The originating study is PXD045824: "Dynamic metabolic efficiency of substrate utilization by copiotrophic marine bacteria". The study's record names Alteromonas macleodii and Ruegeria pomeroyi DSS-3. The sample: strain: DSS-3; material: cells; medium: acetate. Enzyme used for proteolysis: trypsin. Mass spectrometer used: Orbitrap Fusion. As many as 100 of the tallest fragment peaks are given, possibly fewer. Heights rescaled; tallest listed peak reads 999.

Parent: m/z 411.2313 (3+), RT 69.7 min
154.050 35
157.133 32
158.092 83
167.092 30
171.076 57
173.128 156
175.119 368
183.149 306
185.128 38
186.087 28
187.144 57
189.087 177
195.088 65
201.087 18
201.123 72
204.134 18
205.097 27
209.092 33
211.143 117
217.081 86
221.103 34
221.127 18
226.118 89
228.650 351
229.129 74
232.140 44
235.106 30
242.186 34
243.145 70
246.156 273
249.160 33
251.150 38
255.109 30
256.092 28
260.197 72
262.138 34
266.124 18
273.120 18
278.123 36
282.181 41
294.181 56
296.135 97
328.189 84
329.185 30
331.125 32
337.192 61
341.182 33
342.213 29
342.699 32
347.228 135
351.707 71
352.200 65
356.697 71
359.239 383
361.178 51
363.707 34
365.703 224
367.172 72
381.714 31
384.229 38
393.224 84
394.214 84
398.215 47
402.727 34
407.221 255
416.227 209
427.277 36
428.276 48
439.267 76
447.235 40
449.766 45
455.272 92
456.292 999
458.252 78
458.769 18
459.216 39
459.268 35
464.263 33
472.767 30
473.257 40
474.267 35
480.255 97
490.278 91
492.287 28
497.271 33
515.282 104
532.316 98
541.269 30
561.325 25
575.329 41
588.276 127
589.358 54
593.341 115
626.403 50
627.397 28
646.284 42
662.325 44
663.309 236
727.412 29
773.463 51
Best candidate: SENKFGIPIAR
Assignment confidence: 0.99
Precursor mass error: -0.0 ppm
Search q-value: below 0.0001
Residues the ladder does not order: S1-E2
Peak labels:
175.119	y1
246.156	y2
359.239	y3
456.292	y4
228.650	y4(2+)
626.403	y6
773.463	y7
217.081	b2
331.125	b3
459.216	b4
663.309	b6
158.092	y1-NH3
229.129	y2-NH3
342.213	y3-NH3
439.267	y4-NH3
588.276	b5-H2O
646.284	b6-NH3
189.087	a2
157.133	IA-CO internal
183.149	IP-CO internal
185.128	IA internal
205.097	FG internal
211.143	IP internal
243.145	NK internal
282.181	PIA internal
447.235	NKFG internal